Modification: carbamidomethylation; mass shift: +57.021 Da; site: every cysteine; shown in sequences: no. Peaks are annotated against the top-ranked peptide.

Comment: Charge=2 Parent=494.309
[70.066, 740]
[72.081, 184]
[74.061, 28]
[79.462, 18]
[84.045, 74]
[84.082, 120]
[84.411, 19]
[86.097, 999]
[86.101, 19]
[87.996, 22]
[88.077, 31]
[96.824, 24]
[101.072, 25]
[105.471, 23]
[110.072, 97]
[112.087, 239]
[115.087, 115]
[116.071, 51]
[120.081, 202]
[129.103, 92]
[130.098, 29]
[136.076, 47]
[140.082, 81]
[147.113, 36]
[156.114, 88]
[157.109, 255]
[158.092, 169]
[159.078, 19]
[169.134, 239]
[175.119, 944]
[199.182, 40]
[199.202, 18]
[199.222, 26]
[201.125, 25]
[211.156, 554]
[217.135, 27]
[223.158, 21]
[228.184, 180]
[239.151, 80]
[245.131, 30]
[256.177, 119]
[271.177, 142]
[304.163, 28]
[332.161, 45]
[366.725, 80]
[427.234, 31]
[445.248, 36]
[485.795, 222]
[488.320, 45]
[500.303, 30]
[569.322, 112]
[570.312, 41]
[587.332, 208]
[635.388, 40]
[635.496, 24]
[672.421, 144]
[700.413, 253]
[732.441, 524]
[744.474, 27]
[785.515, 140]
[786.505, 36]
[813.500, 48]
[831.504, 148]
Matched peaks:
ion	m/z
y1	175.119
y4	488.320
y5	635.388
y6	732.441
y6++	366.725
y7	831.504
b2	256.177
b4	500.303
b5	587.332
b6	700.413
b7	813.500
y1-H2O	157.109
y1-NH3	158.092
y2-NH3	271.177
b2-NH3	239.151
b5-H2O	569.322
a2	228.184
a6	672.421
prec-NH3++	485.795
internal SL	201.125
internal PF-CO	217.135
internal PF	245.131
internal PFS	332.161
internal PFSL	445.248
imm. P	70.066
imm. V	72.081
imm. L/I	86.097
imm. R-NH3	112.087
imm. F	120.081
Putative peptide: RVPFSLLR
Estimated probability: 99%
Mods: none | Molecular formula: C46H78N14O10 | Monoisotopic mass: 986.6025 Da | Protein match: Heat shock protein beta-1 (HSPB1, P04792) | Location: 5-12 | Neutral mass: 986.603 Da | Order not shown by the fragments: none

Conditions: The sample was taken from Homo sapiens. Cleavage enzyme: trypsin. Peptides were fragmented with HCD and the spectra were recorded on Q Exactive.